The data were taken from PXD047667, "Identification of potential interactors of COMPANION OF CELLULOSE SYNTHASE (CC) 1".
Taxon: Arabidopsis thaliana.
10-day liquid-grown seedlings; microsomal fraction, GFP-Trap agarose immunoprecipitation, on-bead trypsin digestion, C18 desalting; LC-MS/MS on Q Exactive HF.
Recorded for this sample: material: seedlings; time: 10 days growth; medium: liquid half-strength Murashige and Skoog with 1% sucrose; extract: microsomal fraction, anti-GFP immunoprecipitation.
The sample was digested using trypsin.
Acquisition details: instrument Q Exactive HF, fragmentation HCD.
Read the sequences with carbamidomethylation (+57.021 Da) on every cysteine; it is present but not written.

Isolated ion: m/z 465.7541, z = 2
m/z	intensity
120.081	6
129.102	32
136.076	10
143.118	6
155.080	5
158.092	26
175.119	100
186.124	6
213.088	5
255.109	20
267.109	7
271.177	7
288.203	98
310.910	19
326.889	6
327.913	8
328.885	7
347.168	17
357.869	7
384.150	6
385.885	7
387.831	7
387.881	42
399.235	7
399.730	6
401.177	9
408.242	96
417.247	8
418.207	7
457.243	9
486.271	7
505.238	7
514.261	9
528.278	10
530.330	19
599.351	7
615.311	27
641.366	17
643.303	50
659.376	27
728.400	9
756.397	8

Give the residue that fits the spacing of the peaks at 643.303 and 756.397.
The spacing of 113.094 matches leucine or isoleucine (L/I), whose residue mass is 113.084.

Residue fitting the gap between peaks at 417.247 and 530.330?
Difference 113.083, in line with leucine or isoleucine (L/I) (residue mass 113.084).

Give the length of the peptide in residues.
Residues: 7.

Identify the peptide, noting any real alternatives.
DREIELR
Confidence in the match: 99%
Other candidates: -

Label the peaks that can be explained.
175.119: y1, 288.203: y2, 417.247: y3, 530.330: y4, 659.376: y5, 408.242: y6++, 401.177: b3, 514.261: b4, 643.303: b5, 756.397: b6, 158.092: y1-NH3, 271.177: y2-NH3, 399.235: y3-H2O, 641.366: y5-H2O, 399.730: y6-NH3++, 255.109: b2-NH3, 384.150: b3-NH3, 486.271: a4, 615.311: a5, 457.243: p-NH3++, 528.278: int REIE

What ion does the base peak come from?
Ion y1 is the peak at m/z 175.119: the last residue (R), charge 1+.

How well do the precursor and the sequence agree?
By calculation the m/z is 465.7538, which means an error of +0.6 ppm.